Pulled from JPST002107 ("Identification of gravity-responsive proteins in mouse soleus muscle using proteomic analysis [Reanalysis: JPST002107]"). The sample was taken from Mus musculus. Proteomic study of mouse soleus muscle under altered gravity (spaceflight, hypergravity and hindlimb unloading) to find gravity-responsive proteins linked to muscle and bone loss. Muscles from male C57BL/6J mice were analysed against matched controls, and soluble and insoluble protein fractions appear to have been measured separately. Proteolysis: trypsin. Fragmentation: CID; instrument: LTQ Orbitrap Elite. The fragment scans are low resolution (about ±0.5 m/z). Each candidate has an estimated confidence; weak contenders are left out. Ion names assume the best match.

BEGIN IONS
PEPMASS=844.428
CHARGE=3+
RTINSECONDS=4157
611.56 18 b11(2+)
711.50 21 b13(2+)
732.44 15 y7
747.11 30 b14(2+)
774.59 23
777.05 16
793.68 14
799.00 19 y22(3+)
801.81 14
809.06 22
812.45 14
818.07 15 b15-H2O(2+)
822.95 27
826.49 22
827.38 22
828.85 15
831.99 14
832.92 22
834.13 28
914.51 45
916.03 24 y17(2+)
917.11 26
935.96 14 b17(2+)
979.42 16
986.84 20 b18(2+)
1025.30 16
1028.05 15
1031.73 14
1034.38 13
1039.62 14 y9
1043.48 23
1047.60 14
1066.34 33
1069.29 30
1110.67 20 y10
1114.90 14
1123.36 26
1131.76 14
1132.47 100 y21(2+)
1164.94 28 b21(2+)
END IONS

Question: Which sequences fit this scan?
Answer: {"HMGLFDHAAKIEAAC(+57.02)FATIKDGK": 0.90}